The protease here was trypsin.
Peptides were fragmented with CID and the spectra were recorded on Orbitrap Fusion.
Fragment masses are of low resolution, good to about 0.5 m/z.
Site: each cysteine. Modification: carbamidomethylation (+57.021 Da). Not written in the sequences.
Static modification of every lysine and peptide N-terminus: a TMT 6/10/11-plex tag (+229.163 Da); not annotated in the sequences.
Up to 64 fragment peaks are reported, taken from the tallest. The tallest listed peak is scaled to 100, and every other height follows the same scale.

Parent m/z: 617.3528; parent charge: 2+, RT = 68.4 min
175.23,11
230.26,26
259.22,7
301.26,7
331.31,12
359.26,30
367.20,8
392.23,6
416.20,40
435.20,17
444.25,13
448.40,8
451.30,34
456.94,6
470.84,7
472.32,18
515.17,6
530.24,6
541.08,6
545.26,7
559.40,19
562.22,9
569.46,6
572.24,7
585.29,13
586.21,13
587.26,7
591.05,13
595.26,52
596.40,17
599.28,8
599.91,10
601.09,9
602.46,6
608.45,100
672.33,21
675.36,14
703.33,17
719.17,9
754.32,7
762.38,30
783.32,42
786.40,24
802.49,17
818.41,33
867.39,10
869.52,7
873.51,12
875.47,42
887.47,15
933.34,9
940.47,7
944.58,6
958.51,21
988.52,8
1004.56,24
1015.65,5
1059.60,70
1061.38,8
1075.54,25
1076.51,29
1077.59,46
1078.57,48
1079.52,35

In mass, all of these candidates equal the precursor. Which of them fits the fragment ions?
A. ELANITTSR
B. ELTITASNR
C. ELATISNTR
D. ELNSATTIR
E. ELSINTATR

The answer is E. Ion types: b and y; matched: 6 for A, 7 for B, 7 for C, 7 for D and 14 for E.

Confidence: 99%
Matched peaks: y1 (175.23); y2-NH3 (259.22); a1 (331.31); b1 (359.26); a2 (444.25); b2 (472.32); y5-NH3 (545.26); b3 (559.40); y5 (562.22); prec-H2O^2 (608.45); b4 (672.33); y6 (675.36); y7 (762.38); b5 (786.40); b6-H2O (869.52); y8 (875.47); b6 (887.47); b7-H2O (940.47); b7 (958.51); b8 (1059.60)